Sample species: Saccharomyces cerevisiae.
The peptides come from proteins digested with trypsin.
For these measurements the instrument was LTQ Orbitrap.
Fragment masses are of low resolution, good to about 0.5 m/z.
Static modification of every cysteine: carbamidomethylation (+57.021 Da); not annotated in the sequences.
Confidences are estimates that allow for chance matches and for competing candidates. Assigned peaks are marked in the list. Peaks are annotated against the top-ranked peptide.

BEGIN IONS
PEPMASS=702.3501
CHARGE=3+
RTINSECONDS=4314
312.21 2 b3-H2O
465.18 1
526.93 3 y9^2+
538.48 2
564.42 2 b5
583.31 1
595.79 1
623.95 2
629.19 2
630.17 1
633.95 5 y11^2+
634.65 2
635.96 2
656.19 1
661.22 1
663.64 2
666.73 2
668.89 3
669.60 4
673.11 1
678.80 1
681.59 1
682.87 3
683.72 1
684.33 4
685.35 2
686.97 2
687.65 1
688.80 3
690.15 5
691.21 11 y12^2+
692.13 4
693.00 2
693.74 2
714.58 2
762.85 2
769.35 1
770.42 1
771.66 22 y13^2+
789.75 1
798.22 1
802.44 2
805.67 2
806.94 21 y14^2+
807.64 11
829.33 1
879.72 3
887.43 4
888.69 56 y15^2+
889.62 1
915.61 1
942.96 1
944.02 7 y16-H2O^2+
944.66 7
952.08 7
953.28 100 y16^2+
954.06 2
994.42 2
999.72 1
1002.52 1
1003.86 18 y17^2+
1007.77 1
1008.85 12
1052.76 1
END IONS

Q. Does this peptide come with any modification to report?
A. Yes. Modification(s): a heavy SILAC label on K18.

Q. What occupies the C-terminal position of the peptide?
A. It is lysine (K).

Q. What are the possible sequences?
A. VTEYACDTIHSNYLTIAK[Label:13C(6)]
P(correct): 0.99
Close rivals: none found

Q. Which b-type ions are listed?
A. b5.

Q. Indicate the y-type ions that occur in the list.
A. y9, y11, y12, y13, y14, y15, y16 and y17.

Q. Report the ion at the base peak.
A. The peak at m/z 953.28 comes from y16^2+, that is, the last 16 residues (EYACDTIHSNYLTIAK), charge 2+.